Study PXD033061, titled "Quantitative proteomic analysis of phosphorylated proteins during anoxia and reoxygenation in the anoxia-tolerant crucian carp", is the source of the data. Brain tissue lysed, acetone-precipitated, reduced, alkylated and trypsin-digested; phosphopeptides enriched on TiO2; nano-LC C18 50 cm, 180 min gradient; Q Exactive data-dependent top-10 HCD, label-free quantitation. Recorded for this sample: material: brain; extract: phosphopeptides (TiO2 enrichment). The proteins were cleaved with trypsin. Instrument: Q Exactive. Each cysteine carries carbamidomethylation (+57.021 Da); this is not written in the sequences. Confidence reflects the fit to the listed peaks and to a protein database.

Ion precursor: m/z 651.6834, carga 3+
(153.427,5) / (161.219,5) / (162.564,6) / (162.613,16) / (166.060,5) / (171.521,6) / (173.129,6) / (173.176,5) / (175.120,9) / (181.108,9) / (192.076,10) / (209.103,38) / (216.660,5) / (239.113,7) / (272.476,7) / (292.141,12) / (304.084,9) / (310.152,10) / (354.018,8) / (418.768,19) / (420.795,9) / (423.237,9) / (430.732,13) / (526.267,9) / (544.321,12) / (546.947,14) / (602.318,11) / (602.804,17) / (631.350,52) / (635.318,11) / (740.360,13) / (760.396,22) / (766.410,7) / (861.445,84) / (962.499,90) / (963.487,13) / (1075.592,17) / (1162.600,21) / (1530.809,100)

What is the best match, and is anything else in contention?
AHTLPATVSLTTESSPGKR
Chance of being right: 99%
Alternative assignments: nothing close

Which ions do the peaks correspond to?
[(175.120, "y1"), (181.108, "a2"), (209.103, "b2"), (239.113, "int. HT"), (292.141, "b3-H2O"), (310.152, "b3"), (423.237, "b4"), (430.732, "b9-H2O^2+"), (544.321, "y5"), (631.350, "y6"), (760.396, "y7"), (861.445, "y8"), (962.499, "y9"), (1075.592, "y10"), (1162.600, "y11"), (1530.809, "y15")]